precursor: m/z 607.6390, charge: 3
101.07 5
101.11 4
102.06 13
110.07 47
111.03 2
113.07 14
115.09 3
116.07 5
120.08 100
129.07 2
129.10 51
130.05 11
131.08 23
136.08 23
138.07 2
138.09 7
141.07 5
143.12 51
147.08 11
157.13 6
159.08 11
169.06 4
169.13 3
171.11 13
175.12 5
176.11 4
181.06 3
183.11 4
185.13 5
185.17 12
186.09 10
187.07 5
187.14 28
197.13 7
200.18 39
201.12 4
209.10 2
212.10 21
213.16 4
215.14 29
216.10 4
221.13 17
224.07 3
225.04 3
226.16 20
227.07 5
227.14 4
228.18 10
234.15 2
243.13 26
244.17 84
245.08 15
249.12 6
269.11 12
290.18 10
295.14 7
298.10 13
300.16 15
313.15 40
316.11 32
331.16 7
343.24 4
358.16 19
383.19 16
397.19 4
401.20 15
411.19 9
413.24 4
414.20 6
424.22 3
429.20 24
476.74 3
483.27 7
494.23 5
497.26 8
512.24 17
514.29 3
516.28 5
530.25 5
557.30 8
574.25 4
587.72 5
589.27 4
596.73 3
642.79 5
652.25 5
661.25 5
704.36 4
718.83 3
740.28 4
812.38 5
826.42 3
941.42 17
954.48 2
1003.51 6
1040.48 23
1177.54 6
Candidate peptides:
- GITISTAHVEYETE[+14.0157]TR 20%
- GITISTAHVEYE[+14.0157]TETR 10%
- none of these 70%
Same sequence; the site is what is uncertain.
Measured neutral mass: 1819.895 Da
Marked peaks for the leading candidate:
  175.12 y1
  812.38 y6
  941.42 y7
  1040.48 y8
  1177.54 y9
  589.27 y9^2+
  718.83 y12^2+
  171.11 b2
  512.24 y8-NH3^2+
  143.12 a2
  244.17 a3
  102.06 imm. E
  110.07 imm. H
  136.08 imm. Y

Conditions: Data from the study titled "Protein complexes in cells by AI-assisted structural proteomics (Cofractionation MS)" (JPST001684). The sample derives from Bacillus subtilis subsp. subtilis str. 168. The peptides come from proteins digested with trypsin. Instrument of acquisition: Q Exactive.